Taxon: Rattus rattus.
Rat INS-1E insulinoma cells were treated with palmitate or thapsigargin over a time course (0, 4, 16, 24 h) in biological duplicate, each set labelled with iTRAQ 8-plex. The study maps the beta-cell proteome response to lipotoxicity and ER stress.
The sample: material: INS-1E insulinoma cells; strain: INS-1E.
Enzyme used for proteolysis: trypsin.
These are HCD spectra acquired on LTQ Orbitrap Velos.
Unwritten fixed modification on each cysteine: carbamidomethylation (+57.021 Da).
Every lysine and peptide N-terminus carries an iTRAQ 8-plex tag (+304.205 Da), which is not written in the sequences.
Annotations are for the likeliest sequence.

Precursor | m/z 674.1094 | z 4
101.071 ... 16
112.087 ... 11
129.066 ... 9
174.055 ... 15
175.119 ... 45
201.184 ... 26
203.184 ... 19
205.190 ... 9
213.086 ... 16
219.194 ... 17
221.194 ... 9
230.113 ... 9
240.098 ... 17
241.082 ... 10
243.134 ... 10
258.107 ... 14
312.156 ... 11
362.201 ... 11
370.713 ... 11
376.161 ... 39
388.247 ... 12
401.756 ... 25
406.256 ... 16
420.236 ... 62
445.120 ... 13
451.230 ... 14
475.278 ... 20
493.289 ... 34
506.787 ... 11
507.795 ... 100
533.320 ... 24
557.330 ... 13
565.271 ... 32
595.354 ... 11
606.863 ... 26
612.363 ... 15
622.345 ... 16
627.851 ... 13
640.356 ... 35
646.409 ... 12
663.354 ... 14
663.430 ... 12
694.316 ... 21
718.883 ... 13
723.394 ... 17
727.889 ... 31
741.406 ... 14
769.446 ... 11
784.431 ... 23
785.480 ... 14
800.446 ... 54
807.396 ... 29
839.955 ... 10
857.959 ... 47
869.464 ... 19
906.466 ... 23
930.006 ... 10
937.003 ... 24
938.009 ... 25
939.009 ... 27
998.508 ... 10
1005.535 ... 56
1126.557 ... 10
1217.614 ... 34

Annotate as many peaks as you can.
mz,ion
101.071,imm(Q)
112.087,imm(R-NH3)
175.119,y1
406.256,b1
451.230,y3
475.278,b2-H2O
493.289,b2
506.787,y5(2+)
612.363,a3
622.345,b3-H2O
627.851,y7(2+)
640.356,b3
718.883,y9-H2O(2+)
723.394,b4-H2O
727.889,y9(2+)
741.406,b4
784.431,y10(2+)
839.955,y11-NH3(2+)
869.464,b5
998.508,b6
1126.557,b7

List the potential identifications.
TSFTQEQIEALEKEFER
ID confidence: 99%

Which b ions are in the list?
b1, b2, b3, b4, b5, b6 and b7.